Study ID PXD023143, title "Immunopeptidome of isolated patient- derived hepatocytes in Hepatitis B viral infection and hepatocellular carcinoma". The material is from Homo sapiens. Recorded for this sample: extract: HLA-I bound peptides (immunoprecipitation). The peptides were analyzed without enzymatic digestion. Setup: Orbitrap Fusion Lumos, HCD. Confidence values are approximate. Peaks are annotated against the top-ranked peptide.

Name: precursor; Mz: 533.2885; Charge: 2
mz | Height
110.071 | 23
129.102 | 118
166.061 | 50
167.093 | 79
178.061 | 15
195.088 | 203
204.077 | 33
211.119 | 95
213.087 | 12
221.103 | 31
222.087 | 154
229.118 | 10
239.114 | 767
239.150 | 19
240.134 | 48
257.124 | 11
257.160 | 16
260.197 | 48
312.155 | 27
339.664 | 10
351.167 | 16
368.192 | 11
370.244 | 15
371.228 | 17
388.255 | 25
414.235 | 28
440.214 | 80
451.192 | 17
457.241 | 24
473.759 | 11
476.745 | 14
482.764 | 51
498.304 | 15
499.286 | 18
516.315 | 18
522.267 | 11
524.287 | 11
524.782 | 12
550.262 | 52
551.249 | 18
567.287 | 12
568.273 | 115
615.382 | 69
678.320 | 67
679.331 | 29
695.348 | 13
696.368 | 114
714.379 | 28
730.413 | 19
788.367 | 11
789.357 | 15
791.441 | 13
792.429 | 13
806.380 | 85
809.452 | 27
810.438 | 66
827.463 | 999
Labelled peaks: 110.071: imm H, 211.119: a2+, 213.087: int PD, 221.103: b2-H2O+, 239.114: b2+, 257.124: int QQ, 257.160: int QK, 260.197: y2+, 312.155: int PDV, 339.664: b6++, 370.244: y3-H2O+, 371.228: y3-NH3+, 388.255: y3+, 414.235: y7++, 440.214: int PDVQ, 451.192: b4+, 473.759: y8-H2O++, 482.764: y8++, 498.304: y4-H2O+, 499.286: y4-NH3+, 516.315: y4+, 522.267: a5+, 524.287: precursor-H2O++, 550.262: b5+, 568.273: int PDVQQ, 615.382: y5+, 678.320: b6+, 696.368: int PDVQQK, 730.413: y6+, 788.367: b7-H2O+, 789.357: b7-NH3+, 806.380: b7+, 809.452: y7-H2O+, 810.438: y7-NH3+, 827.463: y7+
ID: THPDVQQKL (firm)
Chemical formula: C46H76N14O15 | Calculated mass: 1064.5615 Da | Precursor mass error: +0.9 ppm | Matched intensity: 76% | Backbone bonds with an ion: 7 of 8 | Neutral mass: 1064.562 Da | Order not shown by the fragments: K8-L9